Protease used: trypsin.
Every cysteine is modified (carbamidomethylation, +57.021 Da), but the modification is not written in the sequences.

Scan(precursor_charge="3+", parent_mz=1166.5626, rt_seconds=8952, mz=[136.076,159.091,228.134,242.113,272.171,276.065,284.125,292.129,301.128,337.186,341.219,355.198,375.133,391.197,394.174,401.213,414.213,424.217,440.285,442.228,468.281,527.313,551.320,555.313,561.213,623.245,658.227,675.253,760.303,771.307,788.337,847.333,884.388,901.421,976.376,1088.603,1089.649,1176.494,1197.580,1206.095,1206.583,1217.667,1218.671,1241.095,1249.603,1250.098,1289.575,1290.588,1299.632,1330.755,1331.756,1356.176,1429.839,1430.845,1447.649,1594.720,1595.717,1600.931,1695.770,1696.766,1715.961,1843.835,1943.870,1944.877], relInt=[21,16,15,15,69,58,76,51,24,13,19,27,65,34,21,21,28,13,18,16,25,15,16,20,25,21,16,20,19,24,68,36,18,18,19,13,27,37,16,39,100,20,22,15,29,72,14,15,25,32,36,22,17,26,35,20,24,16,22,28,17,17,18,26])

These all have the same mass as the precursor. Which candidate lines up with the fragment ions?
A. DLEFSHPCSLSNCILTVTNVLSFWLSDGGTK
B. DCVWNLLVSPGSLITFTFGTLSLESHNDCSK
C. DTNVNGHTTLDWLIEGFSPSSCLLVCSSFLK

Option B: DCVWNLLVSPGSLITFTFGTLSLESHNDCSK. b and y ions matched in the spectrum: 0 for A, 19 for B and 0 for C.

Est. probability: 0.99
Assignments: 159.091 (immonium W), 242.113 (internal-SPG), 276.065 (b2), 341.219 (internal-NLL), 355.198 (internal-PGSL), 375.133 (b3), 394.174 (y3), 414.213 (internal-WNL), 440.285 (internal-NLLV), 468.281 (internal-PGSLI), 561.213 (b4), 623.245 (y5), 658.227 (b5-NH3), 675.253 (b5), 760.303 (y6), 771.307 (b6-NH3), 788.337 (b6), 847.333 (y7), 884.388 (b7-NH3), 901.421 (b7), 976.376 (y8), 1176.494 (y10), 1197.580 (y22-NH3(2+)), 1206.095 (y22(2+)), 1241.095 (y23-NH3(2+)), 1249.603 (y23(2+)), 1250.098 (y23(2+) M+1), 1289.575 (y11), 1290.588 (y11 M+1), 1447.649 (y13), 1594.720 (y14), 1595.717 (y14 M+1), 1695.770 (y15), 1696.766 (y15 M+1), 1943.870 (y17), 1944.877 (y17 M+1)